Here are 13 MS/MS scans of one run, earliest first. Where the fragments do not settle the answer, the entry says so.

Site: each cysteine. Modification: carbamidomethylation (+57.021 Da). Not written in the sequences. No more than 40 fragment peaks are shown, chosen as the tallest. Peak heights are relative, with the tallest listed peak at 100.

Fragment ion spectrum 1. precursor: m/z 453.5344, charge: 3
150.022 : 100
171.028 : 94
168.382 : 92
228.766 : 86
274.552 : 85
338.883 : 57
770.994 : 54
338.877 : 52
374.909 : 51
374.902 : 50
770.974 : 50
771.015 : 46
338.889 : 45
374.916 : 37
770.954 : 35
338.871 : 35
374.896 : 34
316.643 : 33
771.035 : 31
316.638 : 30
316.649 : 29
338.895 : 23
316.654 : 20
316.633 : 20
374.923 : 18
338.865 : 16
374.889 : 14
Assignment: HGEQQFSCTHK
Confidence: tentative, 55%
Next best: none
Fragment annotation:
  316.643 y5++

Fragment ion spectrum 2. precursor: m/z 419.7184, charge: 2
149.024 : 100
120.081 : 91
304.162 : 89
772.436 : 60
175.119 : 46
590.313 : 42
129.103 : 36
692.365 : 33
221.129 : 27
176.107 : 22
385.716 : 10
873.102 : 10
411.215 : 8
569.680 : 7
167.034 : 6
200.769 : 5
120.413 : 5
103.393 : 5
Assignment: not identified

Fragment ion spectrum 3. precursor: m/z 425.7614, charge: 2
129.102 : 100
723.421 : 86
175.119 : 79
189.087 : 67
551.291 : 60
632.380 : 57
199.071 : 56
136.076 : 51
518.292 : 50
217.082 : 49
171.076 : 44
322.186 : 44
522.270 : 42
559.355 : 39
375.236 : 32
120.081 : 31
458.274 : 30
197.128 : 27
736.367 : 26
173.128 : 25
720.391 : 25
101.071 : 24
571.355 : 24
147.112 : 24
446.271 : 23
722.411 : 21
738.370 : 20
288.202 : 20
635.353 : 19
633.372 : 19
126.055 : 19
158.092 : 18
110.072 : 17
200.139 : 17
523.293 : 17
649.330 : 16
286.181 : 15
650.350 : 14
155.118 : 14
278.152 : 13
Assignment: KYILSAR
Confidence: fairly confident, 90%
Next best: none
Fragment annotation:
  175.119 y1
  446.271 y4
  559.355 y5
  722.411 y6
  158.092 y1-NH3
  136.076 imm Y

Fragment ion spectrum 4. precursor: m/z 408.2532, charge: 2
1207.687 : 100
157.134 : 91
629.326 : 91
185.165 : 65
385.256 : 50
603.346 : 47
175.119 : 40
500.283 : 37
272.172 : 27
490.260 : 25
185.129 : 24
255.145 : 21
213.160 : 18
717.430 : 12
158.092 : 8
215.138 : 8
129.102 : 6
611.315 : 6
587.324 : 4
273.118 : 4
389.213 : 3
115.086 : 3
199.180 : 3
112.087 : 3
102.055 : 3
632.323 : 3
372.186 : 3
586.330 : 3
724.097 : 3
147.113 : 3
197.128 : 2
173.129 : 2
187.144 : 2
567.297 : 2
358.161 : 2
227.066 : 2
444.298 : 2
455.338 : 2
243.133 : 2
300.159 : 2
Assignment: VILTVDR
Confidence: leaning, 80%
Next best: none
Fragment annotation:
  175.119 y1
  389.213 y3
  490.260 y4
  603.346 y5
  213.160 b2
  158.092 y1-NH3
  273.118 y2-NH3
  372.186 y3-NH3
  185.165 a2
  112.087 imm R-NH3

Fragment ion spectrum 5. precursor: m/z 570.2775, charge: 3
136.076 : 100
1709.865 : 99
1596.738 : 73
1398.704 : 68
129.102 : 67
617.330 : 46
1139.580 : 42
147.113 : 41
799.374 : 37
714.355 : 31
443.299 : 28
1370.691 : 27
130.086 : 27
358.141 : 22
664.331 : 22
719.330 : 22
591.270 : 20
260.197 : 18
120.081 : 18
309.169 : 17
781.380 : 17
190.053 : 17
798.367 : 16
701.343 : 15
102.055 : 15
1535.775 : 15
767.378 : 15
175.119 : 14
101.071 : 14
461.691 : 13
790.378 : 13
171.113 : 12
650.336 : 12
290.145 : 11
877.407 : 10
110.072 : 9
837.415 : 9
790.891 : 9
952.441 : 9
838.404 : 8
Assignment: REAGTAQYLQSVDDR
Confidence: leaning, 80%
Next best: none
Fragment annotation:
  175.119 y1
  290.145 y2
  591.270 y5
  719.330 y6
  714.355 b7
  877.407 b8
  701.343 b13-H2O++
  101.071 imm Q
  102.055 imm E
  136.076 imm Y

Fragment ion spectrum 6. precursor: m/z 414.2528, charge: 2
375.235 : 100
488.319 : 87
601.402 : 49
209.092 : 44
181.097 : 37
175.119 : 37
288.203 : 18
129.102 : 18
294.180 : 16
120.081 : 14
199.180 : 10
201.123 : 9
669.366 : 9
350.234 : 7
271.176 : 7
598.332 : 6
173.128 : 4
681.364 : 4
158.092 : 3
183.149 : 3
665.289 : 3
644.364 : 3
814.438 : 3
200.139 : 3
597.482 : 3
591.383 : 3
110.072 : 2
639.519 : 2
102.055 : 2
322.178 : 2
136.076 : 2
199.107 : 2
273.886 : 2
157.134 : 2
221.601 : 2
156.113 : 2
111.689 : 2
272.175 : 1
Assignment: EPILSIR
Confidence: fairly confident, 90%
Next best: none
Fragment annotation:
  175.119 y1
  288.203 y2
  375.235 y3
  488.319 y4
  601.402 y5
  158.092 y1-NH3
  271.176 y2-NH3
  209.092 b2-H2O
  322.178 b3-H2O
  102.055 a1
  199.107 a2
  173.128 int(LS-CO)
  201.123 int(LS)

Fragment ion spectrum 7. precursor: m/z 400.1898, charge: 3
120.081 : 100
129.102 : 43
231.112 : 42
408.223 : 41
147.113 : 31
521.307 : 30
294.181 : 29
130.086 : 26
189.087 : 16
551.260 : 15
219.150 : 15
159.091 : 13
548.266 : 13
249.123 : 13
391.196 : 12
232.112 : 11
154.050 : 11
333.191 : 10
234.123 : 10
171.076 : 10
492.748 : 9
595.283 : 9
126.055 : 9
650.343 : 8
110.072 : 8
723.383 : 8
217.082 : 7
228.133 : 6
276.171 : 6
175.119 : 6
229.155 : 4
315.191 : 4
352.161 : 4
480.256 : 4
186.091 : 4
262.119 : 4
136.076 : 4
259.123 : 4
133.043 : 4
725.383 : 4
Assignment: SECVKDWFK
Confidence: confident, 98%
Next best: none
Fragment annotation:
  147.113 y1
  294.181 y2
  480.256 y3
  595.283 y4
  723.383 y5
  217.082 b2
  129.102 y1-H2O
  130.086 y1-NH3
  276.171 y2-H2O
  189.087 a2
  120.081 imm F
  133.043 imm C(cam)
  159.091 imm W

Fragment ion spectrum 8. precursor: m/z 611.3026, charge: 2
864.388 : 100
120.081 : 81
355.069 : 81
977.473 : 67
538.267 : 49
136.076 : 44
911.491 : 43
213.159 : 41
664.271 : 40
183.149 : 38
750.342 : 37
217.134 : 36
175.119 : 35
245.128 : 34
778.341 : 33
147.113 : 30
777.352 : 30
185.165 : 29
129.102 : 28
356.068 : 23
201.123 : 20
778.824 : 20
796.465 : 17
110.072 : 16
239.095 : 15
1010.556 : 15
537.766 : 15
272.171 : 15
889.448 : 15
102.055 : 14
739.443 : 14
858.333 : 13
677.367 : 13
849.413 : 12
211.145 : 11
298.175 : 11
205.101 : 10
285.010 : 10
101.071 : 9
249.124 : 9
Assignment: FPLSLCEAER
Confidence: fairly confident, 95%
Next best: none
Fragment annotation:
  175.119 y1
  664.271 y5
  777.352 y6
  864.388 y7
  977.473 y8
  537.766 y9++
  245.128 b2
  217.134 a2
  298.175 int(PLS)
  102.055 imm E
  120.081 imm F

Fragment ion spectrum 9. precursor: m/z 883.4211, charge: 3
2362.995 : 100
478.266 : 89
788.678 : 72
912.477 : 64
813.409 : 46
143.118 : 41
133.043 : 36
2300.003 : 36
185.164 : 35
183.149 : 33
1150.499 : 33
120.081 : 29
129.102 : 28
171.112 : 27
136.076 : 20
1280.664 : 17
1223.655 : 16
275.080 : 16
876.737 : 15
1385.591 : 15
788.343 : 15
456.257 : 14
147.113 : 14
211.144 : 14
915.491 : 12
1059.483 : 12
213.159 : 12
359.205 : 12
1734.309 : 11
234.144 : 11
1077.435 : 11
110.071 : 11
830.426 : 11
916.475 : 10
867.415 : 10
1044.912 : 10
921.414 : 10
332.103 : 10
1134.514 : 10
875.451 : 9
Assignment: unknown

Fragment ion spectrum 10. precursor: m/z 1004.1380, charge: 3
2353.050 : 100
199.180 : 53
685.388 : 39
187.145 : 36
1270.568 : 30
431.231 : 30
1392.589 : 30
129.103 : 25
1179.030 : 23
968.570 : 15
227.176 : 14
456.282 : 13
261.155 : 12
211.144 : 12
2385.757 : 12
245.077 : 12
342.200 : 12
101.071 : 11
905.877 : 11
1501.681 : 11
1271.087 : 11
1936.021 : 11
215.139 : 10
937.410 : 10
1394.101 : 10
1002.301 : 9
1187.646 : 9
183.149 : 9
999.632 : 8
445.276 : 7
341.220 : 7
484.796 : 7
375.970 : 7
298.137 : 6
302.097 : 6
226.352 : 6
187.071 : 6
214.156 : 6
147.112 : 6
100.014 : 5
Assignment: LLDEGEGEEEEEAHQEMSPEALLALGGK
Confidence: fairly confident, 90%
Next best: none
Fragment annotation:
  147.112 y1
  261.155 y3
  445.276 y5
  968.570 y10
  484.796 y10++
  1270.568 y24++
  1392.589 y26++
  227.176 b2
  342.200 b3
  129.103 y1-H2O
  199.180 a2
  298.137 int(PEA)
  302.097 int(DEG)
  101.071 imm Q

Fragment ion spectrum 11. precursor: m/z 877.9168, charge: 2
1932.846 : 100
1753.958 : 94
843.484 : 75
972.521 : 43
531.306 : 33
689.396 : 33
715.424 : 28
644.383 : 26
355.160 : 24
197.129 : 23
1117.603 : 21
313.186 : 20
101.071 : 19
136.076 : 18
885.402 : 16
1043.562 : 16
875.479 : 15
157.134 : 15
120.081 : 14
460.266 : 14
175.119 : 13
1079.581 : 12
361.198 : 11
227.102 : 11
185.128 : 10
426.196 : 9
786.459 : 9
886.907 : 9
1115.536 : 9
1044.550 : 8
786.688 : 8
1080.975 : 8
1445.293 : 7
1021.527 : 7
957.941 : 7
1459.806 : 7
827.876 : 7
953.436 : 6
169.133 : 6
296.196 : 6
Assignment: unidentified

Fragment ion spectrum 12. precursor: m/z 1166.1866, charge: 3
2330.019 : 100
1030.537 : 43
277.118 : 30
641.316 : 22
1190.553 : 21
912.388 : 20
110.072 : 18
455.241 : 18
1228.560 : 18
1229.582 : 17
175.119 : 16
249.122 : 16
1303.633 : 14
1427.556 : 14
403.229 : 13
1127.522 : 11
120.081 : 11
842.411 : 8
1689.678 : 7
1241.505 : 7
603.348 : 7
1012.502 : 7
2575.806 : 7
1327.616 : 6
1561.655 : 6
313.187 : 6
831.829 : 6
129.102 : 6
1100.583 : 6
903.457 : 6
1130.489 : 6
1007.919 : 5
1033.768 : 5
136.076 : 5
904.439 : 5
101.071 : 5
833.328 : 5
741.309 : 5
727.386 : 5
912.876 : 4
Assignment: no reliable match

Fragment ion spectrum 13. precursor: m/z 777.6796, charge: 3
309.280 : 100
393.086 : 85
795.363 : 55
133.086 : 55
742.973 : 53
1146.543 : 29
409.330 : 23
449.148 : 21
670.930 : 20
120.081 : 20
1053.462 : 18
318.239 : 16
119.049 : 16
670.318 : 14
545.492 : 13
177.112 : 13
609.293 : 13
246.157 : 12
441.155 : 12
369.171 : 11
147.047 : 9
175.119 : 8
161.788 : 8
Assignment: not identified

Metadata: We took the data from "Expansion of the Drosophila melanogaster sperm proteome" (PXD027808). The biological material was derived from Drosophila melanogaster. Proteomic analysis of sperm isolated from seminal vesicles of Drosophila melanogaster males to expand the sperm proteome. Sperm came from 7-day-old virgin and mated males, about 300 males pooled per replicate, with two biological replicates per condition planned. Sample conditions: strain: w1118; material: sperm from seminal vesicles; time: 7 days old; medium: cornmeal medium. Proteins were cut into peptides with trypsin. The spectra were recorded on Q Exactive.